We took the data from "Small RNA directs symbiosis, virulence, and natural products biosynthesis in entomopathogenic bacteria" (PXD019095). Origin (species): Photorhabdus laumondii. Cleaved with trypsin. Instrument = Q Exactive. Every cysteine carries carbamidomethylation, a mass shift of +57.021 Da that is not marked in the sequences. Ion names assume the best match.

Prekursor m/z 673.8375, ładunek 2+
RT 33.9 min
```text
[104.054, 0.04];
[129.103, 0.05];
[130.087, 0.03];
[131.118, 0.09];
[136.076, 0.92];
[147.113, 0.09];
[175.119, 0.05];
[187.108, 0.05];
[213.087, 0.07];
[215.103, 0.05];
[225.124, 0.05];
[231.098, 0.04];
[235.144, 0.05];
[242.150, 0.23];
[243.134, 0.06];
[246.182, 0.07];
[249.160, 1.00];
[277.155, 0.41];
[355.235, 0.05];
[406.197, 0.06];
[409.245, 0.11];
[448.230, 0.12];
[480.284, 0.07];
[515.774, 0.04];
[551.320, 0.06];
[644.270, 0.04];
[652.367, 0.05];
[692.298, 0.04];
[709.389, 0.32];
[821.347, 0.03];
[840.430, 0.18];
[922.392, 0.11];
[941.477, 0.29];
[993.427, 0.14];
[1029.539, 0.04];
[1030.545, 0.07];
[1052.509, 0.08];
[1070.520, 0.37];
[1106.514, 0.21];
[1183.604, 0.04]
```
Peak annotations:
147.113,y1+ +K
246.182,y2+ +V
409.245,y3+ +Y
480.284,y4+ +A
551.320,y5+ +A
652.367,y6+ +T
709.389,y7+ +G
840.430,y8+ +M
941.477,y9+ +T
1070.520,y10+ +E
1183.604,y11+ +L
277.155,b2+ +YL
406.197,b3+ +E
129.103,y1-H2O+
130.087,y1-NH3+
1052.509,y10-H2O+
249.160,a2+
213.087,internal ET-H2O
225.124,internal LE-H2O
231.098,internal ET
243.134,internal LE
104.054,imm M
136.076,imm Y
Best match: YLETMGTAAYVK (near certain)
PTMs: none; Chemical formula: C61H95N13O19S; Calculated monoisotopic mass: 1345.6588 Da; Error: +1.2 ppm